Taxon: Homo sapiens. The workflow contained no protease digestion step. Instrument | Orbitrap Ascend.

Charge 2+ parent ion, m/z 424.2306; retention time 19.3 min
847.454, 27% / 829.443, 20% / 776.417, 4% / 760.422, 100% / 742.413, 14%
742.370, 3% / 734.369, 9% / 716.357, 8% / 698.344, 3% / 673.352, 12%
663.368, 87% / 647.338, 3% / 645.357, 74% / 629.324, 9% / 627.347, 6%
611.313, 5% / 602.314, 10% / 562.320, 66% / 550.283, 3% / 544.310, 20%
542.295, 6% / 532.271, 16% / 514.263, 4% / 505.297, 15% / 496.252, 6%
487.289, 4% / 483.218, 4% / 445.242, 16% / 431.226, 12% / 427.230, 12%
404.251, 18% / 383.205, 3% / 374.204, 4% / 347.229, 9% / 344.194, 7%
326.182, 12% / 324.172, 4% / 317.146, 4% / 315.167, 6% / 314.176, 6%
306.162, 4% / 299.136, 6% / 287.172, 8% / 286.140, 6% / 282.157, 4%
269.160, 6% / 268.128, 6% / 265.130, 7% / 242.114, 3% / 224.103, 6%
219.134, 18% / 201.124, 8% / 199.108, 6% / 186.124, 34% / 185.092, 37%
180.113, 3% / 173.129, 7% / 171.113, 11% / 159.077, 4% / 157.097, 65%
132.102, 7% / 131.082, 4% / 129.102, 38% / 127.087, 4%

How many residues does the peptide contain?
The peptide is 9 residues long.

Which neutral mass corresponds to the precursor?
First m/z − 1.00728, then × 2: 846.447 Da.

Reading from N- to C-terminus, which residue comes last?
The residue is leucine or isoleucine (L/I).

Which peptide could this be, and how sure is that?
SPTGTGKSL
P(correct): 99%
Lower-ranked matches: none close

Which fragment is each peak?
131.08 internal TG-CO, 132.10 y1, 157.10 a2, 159.08 internal TG, 171.11 internal PT-CO, 185.09 b2, 186.12 internal GK, 199.11 internal PT, 201.12 y2-H2O, 219.13 y2, 268.13 b3-H2O, 269.16 internal TGK-H2O, 286.14 b3, 287.17 internal TGK, 306.16 b7-H2O^2+, 315.17 b7^2+, 317.15 internal TGTG, 344.19 internal GTGK, 347.23 y3, 374.20 internal TGKS, 404.25 y4, 483.22 b6-H2O, 487.29 y5-H2O, 505.30 y5, 542.30 internal PTGTGK, 544.31 y6-H2O, 562.32 y6, 611.31 b7-H2O, 629.32 b7, 645.36 y7-H2O, 663.37 y7, 698.34 b8-H2O, 716.36 b8, 742.41 y8-H2O, 760.42 y8, 847.45 parent

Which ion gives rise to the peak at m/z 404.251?
m/z 404.251 is labelled y4, which refers to the last 4 residues (GKSL), charge 1+.

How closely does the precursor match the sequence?
Theoretical m/z 424.2296; mass error +2.3 ppm.